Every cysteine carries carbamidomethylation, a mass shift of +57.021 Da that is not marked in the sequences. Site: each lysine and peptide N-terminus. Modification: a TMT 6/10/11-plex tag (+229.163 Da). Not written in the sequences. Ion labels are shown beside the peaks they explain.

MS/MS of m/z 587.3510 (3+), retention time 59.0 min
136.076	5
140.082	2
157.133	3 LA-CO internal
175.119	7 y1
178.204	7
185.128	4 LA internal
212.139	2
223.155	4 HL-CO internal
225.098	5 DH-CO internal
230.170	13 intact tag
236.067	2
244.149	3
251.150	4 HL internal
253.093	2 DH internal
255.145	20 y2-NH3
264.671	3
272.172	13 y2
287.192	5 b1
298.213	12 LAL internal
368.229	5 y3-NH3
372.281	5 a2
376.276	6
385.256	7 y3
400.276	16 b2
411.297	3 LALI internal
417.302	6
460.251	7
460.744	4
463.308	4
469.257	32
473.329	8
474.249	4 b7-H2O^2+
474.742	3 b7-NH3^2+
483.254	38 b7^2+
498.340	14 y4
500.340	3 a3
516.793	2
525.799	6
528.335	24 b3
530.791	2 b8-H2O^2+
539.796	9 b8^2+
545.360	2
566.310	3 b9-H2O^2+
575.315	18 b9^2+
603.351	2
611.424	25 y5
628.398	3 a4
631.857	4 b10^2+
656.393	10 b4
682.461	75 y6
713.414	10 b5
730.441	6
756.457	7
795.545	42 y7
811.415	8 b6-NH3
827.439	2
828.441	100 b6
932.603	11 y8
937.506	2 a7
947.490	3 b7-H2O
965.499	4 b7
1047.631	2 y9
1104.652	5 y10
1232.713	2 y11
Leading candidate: GLQQGDHLALILPR - almost certain, 99%
Mods: only the fixed ones
Precursor mass error: +0.2 ppm
Matched intensity: 82%
Observed mass: 1759.031 Da
Peptide ends: one end was not made by the enzyme

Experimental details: Sample source (organism): Mus musculus. Conditions of this sample: run type: fraction series; material: liver; genotype: Hlcs floxed; time: 24 h fasted; tmt mix: eGFP-injected control and iCre-injected Hlcs liver knockout; fraction: 7. Digestion: trypsin. Fragmentation: HCD; instrument: Orbitrap Fusion Lumos.